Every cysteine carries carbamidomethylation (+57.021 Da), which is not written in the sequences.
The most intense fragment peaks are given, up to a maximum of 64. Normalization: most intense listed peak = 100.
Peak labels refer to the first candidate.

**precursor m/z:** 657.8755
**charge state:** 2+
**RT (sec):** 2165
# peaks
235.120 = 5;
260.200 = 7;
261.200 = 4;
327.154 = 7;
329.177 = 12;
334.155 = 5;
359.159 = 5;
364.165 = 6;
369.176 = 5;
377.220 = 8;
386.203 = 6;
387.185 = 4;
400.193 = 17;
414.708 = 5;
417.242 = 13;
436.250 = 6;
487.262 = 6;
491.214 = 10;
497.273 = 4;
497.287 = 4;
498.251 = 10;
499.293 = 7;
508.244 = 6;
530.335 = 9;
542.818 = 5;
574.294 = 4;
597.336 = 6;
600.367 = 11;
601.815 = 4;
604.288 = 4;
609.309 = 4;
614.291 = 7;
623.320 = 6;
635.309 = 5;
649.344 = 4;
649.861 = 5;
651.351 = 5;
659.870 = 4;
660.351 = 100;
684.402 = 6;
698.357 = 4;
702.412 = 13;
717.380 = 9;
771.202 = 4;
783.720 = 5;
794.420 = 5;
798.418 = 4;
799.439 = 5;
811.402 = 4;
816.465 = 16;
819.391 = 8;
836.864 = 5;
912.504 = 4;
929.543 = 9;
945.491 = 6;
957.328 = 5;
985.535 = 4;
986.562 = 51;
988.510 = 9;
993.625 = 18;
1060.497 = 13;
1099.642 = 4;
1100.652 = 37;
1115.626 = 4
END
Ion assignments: 417.24 is y(3) | 530.34 is y(4) | 702.41 is y(6) | 816.47 is y(7) | 929.54 is y(8) | 986.56 is y(9) | 1099.64 is y(10) | 329.18 is b(3) | 386.20 is b(4) | 499.29 is b(5) | 684.40 is y(6)-H2O | 799.44 is y(7)-NH3 | 912.50 is y(8)-NH3 | 369.18 is b(4)-NH3
Assignment: SQLGLNTAIIER 0.99
Calculated monoisotopic mass: 1313.7303 Da | Share of listed intensity explained: 27% | Bond coverage: 7 of 11 | Protein: Dihydrolipoyl dehydrogenase (CCNA_01805, A0A0H3C955) | Protein positions: 24-35 | Species: Caulobacter vibrioides | Cleavage: one end was not made by the enzyme

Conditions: The sample originates from Caulobacter vibrioides NA1000. Conditions of this sample: strain: NA1000; material: whole cells. Digestion enzyme: trypsin. Source instrument: timsTOF Pro.